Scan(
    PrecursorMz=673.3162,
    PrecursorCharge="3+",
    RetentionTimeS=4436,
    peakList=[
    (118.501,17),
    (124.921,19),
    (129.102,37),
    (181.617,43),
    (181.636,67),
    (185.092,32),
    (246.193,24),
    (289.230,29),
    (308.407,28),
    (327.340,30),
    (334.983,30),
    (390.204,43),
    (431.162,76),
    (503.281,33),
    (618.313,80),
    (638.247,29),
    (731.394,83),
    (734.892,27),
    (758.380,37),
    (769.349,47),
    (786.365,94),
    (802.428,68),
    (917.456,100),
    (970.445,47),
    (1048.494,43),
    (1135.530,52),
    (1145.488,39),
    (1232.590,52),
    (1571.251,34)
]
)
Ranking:
- GKEEDNLPSMDALDINEK (confidence 0.99)
Precursor error: -2.1 ppm; Bonds covered: 9 of 17; Measured neutral mass: 2016.927 Da; Residues whose order the peaks leave open: G1-L7, N16-K18
Fragment annotation: {"917.456": "y8", "786.365": "b7", "731.394": "y6", "618.313": "y5", "431.162": "internal PSMD", "802.428": "y7", "1232.590": "y11", "1135.530": "y10", "970.445": "b9", "769.349": "b7-17", "1048.494": "y9", "390.204": "y3", "129.102": "y1-18", "503.281": "y4", "185.092": "internal PS"}

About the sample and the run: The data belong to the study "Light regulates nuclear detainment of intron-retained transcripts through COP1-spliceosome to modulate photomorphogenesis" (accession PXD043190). The sample originates from Arabidopsis thaliana. Recorded for this sample: genotype: DCS3 overexpression (HA tag); treatment: immunoprecipitation bait DCS3 (HA tag). Proteins were proteolysed with trypsin. Recorded with HCD fragmentation (instrument: Orbitrap Fusion).